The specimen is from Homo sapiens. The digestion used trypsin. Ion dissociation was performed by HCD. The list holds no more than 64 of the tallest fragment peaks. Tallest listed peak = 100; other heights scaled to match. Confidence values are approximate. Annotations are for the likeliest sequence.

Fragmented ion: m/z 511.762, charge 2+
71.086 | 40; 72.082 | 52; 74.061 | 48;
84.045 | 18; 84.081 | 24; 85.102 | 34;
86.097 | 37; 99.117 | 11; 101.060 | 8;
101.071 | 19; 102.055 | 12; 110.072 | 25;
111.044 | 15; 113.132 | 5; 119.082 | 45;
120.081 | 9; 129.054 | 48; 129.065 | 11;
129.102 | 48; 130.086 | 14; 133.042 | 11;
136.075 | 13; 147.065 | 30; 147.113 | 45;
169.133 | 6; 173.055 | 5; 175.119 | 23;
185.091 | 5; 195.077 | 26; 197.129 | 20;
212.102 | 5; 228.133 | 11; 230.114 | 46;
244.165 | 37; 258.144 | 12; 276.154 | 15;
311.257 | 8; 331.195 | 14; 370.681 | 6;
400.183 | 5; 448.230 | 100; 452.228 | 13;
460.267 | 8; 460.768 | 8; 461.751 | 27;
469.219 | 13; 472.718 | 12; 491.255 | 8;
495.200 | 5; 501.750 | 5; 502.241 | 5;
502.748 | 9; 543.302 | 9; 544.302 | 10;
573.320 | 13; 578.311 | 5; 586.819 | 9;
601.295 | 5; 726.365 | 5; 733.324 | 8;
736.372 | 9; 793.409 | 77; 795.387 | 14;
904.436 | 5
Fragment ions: 147.11: y1, 244.17: y2, 331.20: y3, 573.32: y5, 793.41: y7, 230.11: b2, 129.10: y1-H2O, 130.09: y1-NH3, 904.44: y8-NH3, 452.23: y8-H2O^2+, 212.10: b2-H2O, 74.06: a1, 84.05: imm E-H2O, 84.08: imm K-NH3, 86.10: imm L/I, 101.07: imm Q, 102.06: imm E, 136.08: imm Y
ID: TQGYLESPK
Reliability: almost certain
PTMs: none; Molecular formula: C45H71N11O16; Monoisotopic mass: 1021.5080 Da; Intensity explained: 39%; Cleavages seen: 5 of 8; Source protein: Cyclic AMP-dependent transcription factor ATF-7 (ATF7, P17544); Observed mass: 1021.509 Da